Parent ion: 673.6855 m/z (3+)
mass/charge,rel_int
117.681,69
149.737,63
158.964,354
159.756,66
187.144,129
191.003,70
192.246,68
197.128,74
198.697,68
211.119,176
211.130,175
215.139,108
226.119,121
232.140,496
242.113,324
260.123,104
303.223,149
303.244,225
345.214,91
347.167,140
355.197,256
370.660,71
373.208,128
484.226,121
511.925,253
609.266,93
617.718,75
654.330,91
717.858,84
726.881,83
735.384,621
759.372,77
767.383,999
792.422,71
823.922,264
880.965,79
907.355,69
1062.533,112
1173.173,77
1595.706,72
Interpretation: ASTILPQM(ox)VGHTIAVHN(deam)GR
Conf.: 90%
PTMs: oxidation on M8 and deamidation on N17 | Calculated monoisotopic mass: 2018.0367 Da | Precursor error: -1.0 ppm | Bond coverage: 8 of 18 | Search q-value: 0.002
Annotation: 767.383 = y14++, 735.384 = y14-CH4SO++, 232.140 = y2+, 242.113 = b3-H2O+, 823.922 = y15++, 355.197 = b4-H2O+, 347.167 = y3+, 187.144 = TI-CO internal, 373.208 = b4+, 226.119 = PQ internal, 484.226 = y4+, 1062.533 = y10+, 215.139 = TI internal, 260.123 = b3+, 654.330 = y6+, 345.214 = a4+, 197.128 = TI-H2O internal

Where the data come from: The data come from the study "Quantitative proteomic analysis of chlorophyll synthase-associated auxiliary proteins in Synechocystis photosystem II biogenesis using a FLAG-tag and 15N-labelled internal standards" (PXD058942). Organism of origin: Synechocystis sp. PCC 6803. The study examines how chlorophyll synthase (ChlG) associates with Ycf39 and the high-light-inducible proteins HliC and HliD during photosystem II biogenesis in Synechocystis. FLAG-tagged ChlG complexes were pulled down from thylakoid membranes and quantified by mass spectrometry against 15N-labelled artificial protein standards. The deposited runs are two replicate pulldowns from the HliC knock-out strain after a shift to high light. Conditions of this sample: strain: FLAG-ChlG/ΔchlG/ΔhliC; genotype: FLAG-tagged ChlG, chlG deletion, hliC knockout; material: thylakoid membranes; treatment: high light (300 µmol photons m-2 s-1); time: 2 h high light; medium: BG11; extract: anti-FLAG pulldown of FLAG-ChlG complexes. Protein digestion was performed with trypsin. Spectra were acquired on Q Exactive HF.